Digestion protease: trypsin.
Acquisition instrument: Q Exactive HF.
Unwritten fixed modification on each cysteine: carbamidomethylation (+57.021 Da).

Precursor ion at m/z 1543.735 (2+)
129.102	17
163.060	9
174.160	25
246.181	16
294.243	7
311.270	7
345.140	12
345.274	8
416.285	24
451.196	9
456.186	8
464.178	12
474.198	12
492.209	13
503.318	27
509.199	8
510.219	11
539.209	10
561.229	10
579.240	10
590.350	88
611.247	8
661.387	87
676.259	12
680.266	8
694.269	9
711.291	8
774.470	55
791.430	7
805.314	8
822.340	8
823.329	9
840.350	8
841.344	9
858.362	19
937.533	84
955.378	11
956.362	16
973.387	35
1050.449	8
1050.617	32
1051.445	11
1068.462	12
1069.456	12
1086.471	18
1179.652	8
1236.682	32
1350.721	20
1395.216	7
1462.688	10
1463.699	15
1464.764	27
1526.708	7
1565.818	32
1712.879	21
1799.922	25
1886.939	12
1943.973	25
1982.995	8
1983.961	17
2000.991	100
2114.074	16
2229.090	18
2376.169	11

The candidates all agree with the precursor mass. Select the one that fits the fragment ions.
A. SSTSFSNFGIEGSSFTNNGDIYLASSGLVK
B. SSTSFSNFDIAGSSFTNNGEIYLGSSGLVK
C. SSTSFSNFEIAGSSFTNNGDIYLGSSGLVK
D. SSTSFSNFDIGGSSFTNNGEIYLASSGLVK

D fits best. The counts of b and y ions that match are 13 for A, 13 for B, 9 for C and 26 for D.

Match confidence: firm
Peaks accounted for: 246.181 = y2 +VK | 416.285 = y4 +GL | 503.318 = y5 +S | 590.350 = y6 +S | 661.387 = y7 +A | 774.470 = y8 +L | 937.533 = y9 +Y | 1050.617 = y10 +I | 1179.652 = y11 +E | 1236.682 = y12 +G | 1350.721 = y13 +N | 1464.764 = y14 +N | 1565.818 = y15 +T | 1712.879 = y16 +F | 1799.922 = y17 +S | 1886.939 = y18 +S | 1943.973 = y19 +G | 2000.991 = y20 +G | 2114.074 = y21 +I | 2229.090 = y22 +D | 2376.169 = y23 +F | 510.219 = b5 | 711.291 = b7 +SN | 858.362 = b8 +F | 973.387 = b9 +D | 1086.471 = b10 +I | 129.102 = y1-H2O | 1982.995 = y20-H2O | 1983.961 = y20-NH3 | 345.140 = b4-H2O | 492.209 = b5-H2O | 579.240 = b6-H2O | 694.269 = b7-NH3 | 840.350 = b8-H2O | 955.378 = b9-H2O | 956.362 = b9-NH3 | 1068.462 = b10-H2O | 464.178 = int(SNFD)